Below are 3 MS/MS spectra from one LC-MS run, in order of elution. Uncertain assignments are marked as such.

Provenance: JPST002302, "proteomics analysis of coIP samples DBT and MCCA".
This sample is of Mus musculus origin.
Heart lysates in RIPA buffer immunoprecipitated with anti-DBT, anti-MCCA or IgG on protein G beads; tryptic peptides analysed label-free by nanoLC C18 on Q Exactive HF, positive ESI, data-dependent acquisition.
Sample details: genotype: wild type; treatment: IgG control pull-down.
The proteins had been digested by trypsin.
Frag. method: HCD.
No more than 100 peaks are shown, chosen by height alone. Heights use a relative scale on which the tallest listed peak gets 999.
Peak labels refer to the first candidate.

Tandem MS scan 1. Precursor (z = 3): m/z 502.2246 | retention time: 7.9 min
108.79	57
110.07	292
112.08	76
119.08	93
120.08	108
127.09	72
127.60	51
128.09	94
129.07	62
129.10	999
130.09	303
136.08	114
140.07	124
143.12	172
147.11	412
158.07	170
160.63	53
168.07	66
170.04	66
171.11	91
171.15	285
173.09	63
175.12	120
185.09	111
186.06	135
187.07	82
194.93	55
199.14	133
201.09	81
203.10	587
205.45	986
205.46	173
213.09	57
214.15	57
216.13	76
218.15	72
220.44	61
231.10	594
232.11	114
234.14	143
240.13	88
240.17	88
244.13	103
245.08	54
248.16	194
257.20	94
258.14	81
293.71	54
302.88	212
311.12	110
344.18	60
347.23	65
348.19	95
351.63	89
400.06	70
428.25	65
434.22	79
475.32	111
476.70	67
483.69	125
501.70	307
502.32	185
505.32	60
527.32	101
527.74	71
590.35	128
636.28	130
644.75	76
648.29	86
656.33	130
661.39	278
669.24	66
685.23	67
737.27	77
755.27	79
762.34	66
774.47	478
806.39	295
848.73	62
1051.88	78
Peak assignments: no ion series assigned
ID: unidentified

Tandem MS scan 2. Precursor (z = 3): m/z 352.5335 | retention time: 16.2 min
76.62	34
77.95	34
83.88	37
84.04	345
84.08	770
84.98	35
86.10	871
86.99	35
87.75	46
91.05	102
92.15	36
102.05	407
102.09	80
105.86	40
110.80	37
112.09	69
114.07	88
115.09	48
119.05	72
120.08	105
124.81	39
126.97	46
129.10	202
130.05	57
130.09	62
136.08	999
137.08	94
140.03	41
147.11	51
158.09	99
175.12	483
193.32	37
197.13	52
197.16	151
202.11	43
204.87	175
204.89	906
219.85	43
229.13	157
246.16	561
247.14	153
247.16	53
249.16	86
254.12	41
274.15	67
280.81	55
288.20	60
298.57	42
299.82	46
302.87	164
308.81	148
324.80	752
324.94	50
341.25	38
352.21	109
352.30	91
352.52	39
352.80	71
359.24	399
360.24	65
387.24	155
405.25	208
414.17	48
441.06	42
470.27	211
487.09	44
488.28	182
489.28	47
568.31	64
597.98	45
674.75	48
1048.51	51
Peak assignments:
  175.12 y1 +R
  246.16 y2 +A
  359.24 y3 +I
  488.28 y4 +E
  405.25 b3 +KYL
  568.31 b4 +Y
  158.09 y1-NH3
  229.13 y2-NH3
  470.27 y4-H2O
  274.15 b2-H2O
  387.24 b3-H2O
  84.04 immonium E-H2O
  84.08 immonium K-NH3
  86.10 immonium L/I
  102.05 immonium E
  112.09 immonium R-NH3
  136.08 immonium Y
  137.08 immonium Y iso1
  247.16 y2 iso1
  360.24 y3 iso1
  489.28 y4 iso1
ID: KYLYEIAR
Estimated confidence: 95%

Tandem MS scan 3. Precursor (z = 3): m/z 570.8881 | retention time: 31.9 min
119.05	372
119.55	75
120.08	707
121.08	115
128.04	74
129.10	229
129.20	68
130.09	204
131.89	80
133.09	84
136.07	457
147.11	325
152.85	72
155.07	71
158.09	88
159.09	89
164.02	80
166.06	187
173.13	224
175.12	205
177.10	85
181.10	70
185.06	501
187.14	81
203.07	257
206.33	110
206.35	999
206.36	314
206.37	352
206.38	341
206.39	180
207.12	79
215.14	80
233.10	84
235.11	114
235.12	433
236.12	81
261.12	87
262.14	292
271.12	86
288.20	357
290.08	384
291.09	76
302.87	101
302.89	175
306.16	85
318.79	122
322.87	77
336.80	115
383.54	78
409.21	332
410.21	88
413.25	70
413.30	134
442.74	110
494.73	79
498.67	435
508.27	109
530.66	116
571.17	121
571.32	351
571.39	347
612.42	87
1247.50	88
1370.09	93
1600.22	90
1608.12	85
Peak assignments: no ion series assigned
ID: unknown